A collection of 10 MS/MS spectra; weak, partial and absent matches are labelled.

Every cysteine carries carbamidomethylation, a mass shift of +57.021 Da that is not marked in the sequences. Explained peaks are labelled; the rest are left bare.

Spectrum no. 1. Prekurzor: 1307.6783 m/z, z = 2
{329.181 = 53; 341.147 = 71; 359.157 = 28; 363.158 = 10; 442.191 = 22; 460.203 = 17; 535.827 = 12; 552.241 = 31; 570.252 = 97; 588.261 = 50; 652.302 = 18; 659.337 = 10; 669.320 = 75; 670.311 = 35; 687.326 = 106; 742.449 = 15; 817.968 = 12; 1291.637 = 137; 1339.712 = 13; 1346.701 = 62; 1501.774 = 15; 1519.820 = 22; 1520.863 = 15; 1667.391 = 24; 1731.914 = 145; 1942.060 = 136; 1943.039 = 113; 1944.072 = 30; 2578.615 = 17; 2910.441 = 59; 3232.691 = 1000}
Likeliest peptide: no peptide assigned

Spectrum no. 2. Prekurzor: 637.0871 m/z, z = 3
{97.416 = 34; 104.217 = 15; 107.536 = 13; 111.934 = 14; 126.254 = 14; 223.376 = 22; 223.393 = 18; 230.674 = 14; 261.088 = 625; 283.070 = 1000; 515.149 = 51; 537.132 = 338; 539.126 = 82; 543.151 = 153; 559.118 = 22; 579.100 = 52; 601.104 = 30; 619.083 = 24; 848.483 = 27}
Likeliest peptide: unidentified

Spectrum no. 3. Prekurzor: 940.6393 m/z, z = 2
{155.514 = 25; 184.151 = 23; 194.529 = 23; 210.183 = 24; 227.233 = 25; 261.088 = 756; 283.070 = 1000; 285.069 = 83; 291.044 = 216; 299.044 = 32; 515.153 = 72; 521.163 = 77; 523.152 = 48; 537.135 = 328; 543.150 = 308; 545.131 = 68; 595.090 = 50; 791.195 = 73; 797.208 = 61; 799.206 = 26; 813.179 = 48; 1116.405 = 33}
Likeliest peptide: unassigned

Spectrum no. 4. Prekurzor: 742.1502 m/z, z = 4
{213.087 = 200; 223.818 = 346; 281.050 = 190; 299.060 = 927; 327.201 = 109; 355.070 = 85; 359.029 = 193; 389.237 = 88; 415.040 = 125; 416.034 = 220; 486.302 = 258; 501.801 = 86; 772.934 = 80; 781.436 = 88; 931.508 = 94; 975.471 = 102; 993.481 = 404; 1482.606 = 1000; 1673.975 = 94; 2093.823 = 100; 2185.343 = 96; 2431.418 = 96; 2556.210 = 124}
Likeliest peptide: unidentified

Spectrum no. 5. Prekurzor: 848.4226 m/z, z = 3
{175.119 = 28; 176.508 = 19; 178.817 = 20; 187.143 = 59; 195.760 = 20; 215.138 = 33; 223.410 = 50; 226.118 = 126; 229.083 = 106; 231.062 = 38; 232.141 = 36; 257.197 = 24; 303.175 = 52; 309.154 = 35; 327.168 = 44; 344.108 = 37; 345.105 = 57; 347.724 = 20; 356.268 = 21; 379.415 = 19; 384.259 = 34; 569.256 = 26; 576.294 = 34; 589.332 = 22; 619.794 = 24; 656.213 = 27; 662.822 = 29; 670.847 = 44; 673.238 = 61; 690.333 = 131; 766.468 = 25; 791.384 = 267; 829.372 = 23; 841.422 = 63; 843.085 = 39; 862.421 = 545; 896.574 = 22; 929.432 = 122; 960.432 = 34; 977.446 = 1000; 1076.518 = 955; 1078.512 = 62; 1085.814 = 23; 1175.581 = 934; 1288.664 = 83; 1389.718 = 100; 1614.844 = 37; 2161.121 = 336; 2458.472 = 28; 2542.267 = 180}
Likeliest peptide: unassigned

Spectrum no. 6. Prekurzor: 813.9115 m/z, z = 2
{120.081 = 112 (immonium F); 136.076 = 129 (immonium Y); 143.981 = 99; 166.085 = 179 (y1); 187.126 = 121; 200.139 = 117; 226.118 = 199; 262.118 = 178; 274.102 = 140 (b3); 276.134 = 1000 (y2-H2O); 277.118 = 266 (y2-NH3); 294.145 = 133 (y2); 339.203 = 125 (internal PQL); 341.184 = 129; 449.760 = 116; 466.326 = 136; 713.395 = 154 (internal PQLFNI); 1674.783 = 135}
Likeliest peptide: EGSIYAPQLFNIQF [0.60]

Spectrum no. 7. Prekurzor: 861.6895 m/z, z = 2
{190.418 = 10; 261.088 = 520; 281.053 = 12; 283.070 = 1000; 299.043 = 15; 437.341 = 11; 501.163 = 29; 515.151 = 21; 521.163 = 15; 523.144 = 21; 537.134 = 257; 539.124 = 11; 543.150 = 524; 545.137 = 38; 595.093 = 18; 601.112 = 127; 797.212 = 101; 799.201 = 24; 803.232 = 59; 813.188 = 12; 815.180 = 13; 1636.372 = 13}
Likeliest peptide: unassigned

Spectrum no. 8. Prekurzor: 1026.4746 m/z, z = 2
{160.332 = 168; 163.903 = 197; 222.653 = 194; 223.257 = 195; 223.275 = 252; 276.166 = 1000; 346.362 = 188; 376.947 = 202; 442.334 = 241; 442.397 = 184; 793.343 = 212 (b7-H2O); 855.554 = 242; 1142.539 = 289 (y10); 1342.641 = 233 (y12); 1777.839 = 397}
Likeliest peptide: MYVCGVTVYDSSHIGHAR [0.60]

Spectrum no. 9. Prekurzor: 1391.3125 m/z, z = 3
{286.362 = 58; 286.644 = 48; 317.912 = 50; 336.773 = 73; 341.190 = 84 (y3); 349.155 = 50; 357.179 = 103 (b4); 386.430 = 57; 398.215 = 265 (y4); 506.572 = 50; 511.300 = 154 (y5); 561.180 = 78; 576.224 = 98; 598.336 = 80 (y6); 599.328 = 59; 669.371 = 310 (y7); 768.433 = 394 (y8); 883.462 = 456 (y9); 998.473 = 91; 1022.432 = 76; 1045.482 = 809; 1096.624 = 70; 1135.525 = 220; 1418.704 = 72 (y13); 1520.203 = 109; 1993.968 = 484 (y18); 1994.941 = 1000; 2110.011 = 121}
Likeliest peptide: GIADYGNCIGIPTVGGEIEFDPSFEDYCLVDVASIGHGK [0.90]

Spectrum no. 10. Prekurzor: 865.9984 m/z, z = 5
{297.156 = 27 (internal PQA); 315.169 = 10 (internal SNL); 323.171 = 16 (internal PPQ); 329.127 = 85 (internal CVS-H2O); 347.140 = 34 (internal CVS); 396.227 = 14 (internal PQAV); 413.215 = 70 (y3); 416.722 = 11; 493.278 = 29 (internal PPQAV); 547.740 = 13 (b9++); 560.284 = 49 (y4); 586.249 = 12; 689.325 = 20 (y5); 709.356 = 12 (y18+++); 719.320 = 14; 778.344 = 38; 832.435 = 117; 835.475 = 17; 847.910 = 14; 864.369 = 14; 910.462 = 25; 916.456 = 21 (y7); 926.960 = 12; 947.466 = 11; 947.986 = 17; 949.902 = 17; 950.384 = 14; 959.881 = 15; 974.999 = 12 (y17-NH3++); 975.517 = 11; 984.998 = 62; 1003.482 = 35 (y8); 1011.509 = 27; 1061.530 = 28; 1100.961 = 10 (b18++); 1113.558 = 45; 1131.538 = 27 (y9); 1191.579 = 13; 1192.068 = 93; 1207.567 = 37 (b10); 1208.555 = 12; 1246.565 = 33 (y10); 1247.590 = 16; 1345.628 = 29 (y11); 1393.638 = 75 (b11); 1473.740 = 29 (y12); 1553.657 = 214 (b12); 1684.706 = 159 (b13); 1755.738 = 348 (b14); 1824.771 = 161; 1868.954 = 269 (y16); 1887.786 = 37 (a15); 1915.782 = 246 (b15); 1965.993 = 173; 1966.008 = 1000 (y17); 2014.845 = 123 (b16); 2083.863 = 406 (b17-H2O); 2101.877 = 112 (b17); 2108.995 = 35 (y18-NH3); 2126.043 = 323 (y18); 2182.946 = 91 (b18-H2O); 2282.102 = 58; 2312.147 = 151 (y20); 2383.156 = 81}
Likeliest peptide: ADPIREHDCIWCMACVSVCPPQAVKVDQSNLEFHEK [0.99]

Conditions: Sample species: Nitrososphaera viennensis EN76. The proteins underwent trypsin digestion. Acquisition was done on Q Exactive Plus. Where isotope peaks gave a fragment's charge, it was converted to its singly charged m/z.